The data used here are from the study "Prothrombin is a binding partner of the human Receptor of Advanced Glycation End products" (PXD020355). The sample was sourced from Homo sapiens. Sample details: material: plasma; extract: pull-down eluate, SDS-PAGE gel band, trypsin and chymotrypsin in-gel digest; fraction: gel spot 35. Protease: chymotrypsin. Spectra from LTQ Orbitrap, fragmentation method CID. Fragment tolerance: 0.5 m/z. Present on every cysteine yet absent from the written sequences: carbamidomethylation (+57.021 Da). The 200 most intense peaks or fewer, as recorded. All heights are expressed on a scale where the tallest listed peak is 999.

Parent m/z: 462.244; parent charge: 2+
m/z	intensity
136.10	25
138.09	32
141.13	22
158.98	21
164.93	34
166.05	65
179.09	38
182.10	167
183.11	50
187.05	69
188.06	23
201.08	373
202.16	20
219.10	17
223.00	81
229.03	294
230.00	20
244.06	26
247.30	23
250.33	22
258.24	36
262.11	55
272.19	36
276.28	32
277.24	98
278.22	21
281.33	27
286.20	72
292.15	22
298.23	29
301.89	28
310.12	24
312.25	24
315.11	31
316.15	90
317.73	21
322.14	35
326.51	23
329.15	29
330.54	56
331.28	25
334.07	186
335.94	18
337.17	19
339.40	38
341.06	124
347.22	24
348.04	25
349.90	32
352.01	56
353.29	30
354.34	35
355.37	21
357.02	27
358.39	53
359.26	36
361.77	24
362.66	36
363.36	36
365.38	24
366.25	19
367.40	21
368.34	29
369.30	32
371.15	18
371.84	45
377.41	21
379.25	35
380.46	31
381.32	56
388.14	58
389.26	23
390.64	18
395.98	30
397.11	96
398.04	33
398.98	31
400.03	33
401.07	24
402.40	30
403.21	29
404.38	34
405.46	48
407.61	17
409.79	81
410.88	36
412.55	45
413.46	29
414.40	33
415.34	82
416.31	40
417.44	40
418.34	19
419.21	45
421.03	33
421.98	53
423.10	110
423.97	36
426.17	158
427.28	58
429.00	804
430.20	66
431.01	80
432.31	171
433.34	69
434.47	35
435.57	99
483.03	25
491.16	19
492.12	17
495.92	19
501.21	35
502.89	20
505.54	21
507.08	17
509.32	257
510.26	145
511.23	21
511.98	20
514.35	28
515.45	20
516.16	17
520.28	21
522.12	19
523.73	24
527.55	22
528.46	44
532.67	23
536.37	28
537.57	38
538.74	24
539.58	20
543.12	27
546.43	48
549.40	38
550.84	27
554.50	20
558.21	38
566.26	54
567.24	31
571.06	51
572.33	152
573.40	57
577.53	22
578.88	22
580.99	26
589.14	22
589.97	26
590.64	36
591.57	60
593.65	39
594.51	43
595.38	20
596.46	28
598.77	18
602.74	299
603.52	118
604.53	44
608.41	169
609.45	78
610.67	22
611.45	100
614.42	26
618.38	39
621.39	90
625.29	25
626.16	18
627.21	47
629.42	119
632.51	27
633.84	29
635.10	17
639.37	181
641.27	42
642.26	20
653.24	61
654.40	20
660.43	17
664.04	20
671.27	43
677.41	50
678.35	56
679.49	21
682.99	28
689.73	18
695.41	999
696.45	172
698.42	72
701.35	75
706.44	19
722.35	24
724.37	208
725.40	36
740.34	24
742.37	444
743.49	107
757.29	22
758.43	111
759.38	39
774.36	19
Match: DLSVKAQY
ID confidence: 95%
Other candidates: n/a
Mods: none; Chemical formula: C41H66N10O14; Calculated monoisotopic mass: 922.4760 Da; From protein: Apolipoprotein B-100 (APOB, P04114); Residues: 3170-3177; Protein's organism: Homo sapiens; Stretches of unproven order: D1-L2, K5-A6
Fragment matches: immonium Y = 136.10 | y1 = 182.10 | a2 = 201.08 | b2 = 229.03 | y2 = 310.12 | b3 = 316.15 | b4 = 415.34 | y4 = 509.32 | y5 = 608.41 | y5 isotope = 609.45 | b6 = 614.42 | y6 = 695.41 | y6 isotope = 696.45 | b7-H2O = 724.37 | b7 = 742.37 | b7 isotope = 743.49